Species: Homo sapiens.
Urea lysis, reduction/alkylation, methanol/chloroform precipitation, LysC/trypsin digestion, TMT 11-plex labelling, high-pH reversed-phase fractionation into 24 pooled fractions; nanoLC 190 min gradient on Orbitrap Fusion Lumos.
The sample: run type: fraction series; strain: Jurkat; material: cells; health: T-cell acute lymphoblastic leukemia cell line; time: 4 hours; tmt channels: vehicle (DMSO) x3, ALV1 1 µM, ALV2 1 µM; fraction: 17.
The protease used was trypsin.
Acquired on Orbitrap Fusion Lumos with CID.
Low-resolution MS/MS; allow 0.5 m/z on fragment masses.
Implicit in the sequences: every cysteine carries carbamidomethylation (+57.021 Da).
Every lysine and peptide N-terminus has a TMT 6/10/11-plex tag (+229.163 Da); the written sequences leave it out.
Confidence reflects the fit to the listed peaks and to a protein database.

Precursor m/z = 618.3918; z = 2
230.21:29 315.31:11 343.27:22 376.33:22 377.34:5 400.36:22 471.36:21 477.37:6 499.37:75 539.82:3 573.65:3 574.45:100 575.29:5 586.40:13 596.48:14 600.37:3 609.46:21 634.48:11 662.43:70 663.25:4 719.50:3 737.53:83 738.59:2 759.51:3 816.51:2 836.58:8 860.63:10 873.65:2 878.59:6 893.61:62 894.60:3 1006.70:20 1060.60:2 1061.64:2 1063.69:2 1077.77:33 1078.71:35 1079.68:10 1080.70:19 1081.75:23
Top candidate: LGVYPTK
Probability correct: 0.99
Modified residues: only the fixed ones
Elemental formula: C53[13C]8H100N10[15N]2O14
Error: -0.0 ppm
Cleavages seen: 6 of 6
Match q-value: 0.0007
Protein: Non-structural maintenance of chromosomes element 3 homolog (NSMCE3, Q96MG7)
Location: 205-211
Species: Homo sapiens
Fragment annotation:
- 315.31: a(1)
- 343.27: b(1)
- 376.33: y(1)
- 377.34: y(1) isotope
- 400.36: b(2)
- 471.36: a(3)
- 477.37: y(2)
- 499.37: b(3)
- 574.45: y(3)
- 575.29: y(3) isotope
- 609.46: prec-H2O++
- 634.48: a(4)
- 662.43: b(4)
- 663.25: b(4) isotope
- 719.50: y(4)-H2O
- 737.53: y(4)
- 738.59: y(4) isotope
- 759.51: b(5)
- 836.58: y(5)
- 860.63: b(6)
- 893.61: y(6)
- 894.60: y(6) isotope